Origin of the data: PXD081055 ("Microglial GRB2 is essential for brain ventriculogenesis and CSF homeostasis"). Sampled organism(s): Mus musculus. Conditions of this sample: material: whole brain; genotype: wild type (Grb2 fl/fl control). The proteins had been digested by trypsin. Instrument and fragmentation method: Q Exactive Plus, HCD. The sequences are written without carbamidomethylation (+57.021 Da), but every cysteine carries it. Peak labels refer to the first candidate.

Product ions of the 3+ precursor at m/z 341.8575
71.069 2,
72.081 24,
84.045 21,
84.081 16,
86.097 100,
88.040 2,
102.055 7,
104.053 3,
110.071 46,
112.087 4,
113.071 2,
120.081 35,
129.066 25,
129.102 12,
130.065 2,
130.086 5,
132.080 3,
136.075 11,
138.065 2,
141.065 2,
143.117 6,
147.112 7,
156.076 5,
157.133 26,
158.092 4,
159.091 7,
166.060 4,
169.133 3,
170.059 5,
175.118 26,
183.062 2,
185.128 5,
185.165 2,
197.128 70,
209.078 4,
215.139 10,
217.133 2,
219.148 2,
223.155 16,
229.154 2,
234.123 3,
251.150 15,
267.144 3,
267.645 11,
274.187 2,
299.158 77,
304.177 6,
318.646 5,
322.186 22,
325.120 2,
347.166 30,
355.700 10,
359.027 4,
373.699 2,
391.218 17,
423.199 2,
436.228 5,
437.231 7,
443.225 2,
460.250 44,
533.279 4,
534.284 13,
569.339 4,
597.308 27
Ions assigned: 175.118 (y1 +R), 347.166 (y3 +GD), 460.250 (y4 +I), 597.308 (y5 +H), 299.158 (y5 2+), 355.700 (y6 2+ +I), 391.218 (y7 2+ +A), 158.092 (y1-NH3), 443.225 (y4-NH3), 102.055 (a1), 215.139 (a2), 157.133 (int(IA-CO)), 185.128 (int(IA)), 223.155 (int(IH-CO)), 251.150 (int(IH)), 322.186 (int(AIH)), 423.199 (int(HIGD)), 84.045 (imm(E-H2O)), 86.097 (imm(L/I)), 88.040 (imm(D)), 110.071 (imm(H)), 112.087 (imm(R-NH3))
Possible identities: {"EIAIHIGDR": 0.99}
Elemental formula: C44H74N14O14
Calculated mass: 1022.5509 Da
Error: -0.2 ppm
Backbone bonds with an ion: 6 of 8
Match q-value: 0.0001
Organism: Mus musculus
Order not fixed by the main ion series: E1-I2, G7-D8